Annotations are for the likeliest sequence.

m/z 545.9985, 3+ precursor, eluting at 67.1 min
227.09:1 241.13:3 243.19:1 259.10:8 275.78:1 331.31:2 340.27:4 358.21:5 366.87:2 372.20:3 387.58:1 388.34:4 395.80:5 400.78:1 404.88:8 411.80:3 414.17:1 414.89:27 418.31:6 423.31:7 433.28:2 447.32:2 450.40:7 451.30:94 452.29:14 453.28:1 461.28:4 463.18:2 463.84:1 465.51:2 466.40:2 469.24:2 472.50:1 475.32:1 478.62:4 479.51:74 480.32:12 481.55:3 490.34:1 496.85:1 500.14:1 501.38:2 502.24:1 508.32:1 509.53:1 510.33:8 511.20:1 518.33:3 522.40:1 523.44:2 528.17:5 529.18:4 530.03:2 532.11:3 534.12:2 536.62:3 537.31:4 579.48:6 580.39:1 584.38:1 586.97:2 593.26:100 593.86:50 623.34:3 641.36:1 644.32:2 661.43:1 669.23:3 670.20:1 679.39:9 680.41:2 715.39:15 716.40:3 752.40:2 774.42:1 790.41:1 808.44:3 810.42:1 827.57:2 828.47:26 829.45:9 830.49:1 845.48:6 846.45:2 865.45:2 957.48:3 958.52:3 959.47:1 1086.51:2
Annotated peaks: 451.30 (y1 +K[TMTpro]), 679.39 (y3 +EV), 340.27 (y3 2+), 808.44 (y4 +E), 404.88 (y4 2+), 461.28 (y5 2+ +I), 418.31 (b1 +[TMTpro]-L), 644.32 (b3 +PE), 715.39 (b4 +A), 358.21 (b4 2+), 828.47 (b5 +I), 414.89 (b5 2+), 957.48 (b6 +E), 479.51 (b6 2+), 1086.51 (b7 +E), 593.26 (b8 2+ +V), 433.28 (y1-H2O), 452.29 (y1 iso1), 680.41 (y3 iso1), 716.40 (b4 iso1), 829.45 (b5 iso1)
Best candidate: [TMTpro]-LPEAIEEVK[TMTpro], very strong
Calculated mass: 1634.9740 Da
Explained intensity: 65%
Bond coverage: 7 of 8
Protein: Glyoxylate reductase/hydroxypyruvate reductase (GRHPR, Q9UBQ7)
Residues: 126-134
Order not shown by the fragments: P2-E3

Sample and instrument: The sample originates from Homo sapiens. The sample: material: retina (macular punch inferior to fovea); mixed in multiplex: post-mortem interval 12 h and 18 h, 7 donors; fraction: high pH fraction 22% acetonitrile. Enzyme used for proteolysis: trypsin. Fragmentation: CID; instrument: Orbitrap Eclipse. Low-resolution MS/MS; allow 0.5 m/z on fragment masses.